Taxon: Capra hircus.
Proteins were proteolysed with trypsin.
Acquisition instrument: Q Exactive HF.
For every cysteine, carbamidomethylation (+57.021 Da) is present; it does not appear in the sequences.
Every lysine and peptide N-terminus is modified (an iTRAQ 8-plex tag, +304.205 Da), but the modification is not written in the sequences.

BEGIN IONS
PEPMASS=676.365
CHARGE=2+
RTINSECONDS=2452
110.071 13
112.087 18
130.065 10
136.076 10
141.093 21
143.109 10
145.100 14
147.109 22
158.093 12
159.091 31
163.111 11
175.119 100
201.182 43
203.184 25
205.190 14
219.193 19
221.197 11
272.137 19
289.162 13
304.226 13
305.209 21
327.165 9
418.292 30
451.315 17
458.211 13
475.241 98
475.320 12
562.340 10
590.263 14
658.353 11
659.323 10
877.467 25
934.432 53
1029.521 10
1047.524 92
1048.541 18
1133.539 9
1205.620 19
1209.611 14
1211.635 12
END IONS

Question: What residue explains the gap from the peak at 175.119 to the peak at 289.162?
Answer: Taking the difference yields 114.043, in agreement with asparagine (N), residue mass 114.043.

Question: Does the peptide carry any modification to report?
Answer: No reportable modification.

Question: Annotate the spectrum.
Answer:
ion	m/z
y1	175.119
y2	289.162
y3	475.241
y4	590.263
y8	934.432
b1	418.292
b2	475.320
b3	562.340
y1-NH3	158.093
y2-NH3	272.137
y3-NH3	458.211
immonium R-NH3	112.087
immonium W	159.091
cleaved tag	305.209

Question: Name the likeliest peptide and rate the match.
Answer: LGSSLDWNR
Probability correct: 99%

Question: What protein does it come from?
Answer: Valine--tRNA ligase (VARS1, A0A452E6R0), residues 446 to 454.